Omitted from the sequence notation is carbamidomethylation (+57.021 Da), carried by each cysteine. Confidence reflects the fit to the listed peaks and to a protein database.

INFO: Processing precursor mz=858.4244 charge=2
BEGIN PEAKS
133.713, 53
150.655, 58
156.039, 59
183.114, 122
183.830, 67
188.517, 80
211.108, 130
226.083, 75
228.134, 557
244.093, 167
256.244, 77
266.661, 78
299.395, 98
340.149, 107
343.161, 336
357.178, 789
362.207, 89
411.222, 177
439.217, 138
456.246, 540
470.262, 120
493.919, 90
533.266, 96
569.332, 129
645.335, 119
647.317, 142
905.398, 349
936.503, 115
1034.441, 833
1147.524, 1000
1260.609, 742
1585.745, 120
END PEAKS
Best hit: LNEVILEEENNGGGTK, probability 0.99
Modifications: none
Monoisotopic mass: 1714.8374 Da
Explained intensity: 83%
Backbone bonds with an ion: 9 of 15
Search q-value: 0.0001
Neutral mass: 1714.834 Da
Order taken from the database: L1-N2, N11-G12, G13-K16
Assigned peaks: 362.207 -> y4 | 533.266 -> y6 | 647.317 -> y7 | 905.398 -> y9 | 1034.441 -> y10 | 1147.524 -> y11 | 1260.609 -> y12 | 228.134 -> b2 | 357.178 -> b3 | 456.246 -> b4 | 569.332 -> b5 | 1585.745 -> y15-NH3 | 211.108 -> b2-NH3 | 340.149 -> b3-NH3 | 439.217 -> b4-NH3 | 226.083 -> int(NE-H2O) | 244.093 -> int(NE) | 343.161 -> int(NEV)

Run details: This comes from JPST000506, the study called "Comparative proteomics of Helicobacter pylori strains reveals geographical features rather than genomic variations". The digest was prepared with trypsin.